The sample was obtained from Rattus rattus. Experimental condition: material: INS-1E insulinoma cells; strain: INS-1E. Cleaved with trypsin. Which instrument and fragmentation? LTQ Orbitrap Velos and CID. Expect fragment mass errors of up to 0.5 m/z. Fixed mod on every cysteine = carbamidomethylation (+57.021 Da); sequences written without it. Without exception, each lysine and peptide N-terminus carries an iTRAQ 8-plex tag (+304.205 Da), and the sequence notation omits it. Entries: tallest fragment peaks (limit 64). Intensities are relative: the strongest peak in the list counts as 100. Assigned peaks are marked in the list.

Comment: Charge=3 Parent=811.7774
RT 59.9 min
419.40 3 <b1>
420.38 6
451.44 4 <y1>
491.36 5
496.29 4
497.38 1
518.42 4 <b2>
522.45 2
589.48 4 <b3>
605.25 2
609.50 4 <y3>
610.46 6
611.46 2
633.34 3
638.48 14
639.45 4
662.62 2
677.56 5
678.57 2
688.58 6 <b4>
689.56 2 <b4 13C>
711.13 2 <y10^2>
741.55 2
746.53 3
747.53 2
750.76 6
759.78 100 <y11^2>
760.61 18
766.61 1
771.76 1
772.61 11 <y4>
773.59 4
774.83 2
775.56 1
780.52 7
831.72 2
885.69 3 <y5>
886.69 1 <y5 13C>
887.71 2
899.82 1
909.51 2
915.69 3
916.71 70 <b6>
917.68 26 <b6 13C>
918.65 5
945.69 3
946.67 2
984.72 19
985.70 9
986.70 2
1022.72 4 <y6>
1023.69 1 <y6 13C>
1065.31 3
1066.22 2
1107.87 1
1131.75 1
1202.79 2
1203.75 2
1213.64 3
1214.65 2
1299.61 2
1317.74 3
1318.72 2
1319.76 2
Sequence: NVAVLDPPDADHLYSAK (very high, 99%)
Formula: C95[13C]14H173N27[15N]2O33 | Monoisotopic mass: 2432.3161 Da | Mass error: -2.4 ppm | Backbone bonds with an ion: 11 of 16 | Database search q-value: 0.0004 | Observed mass: 2432.310 Da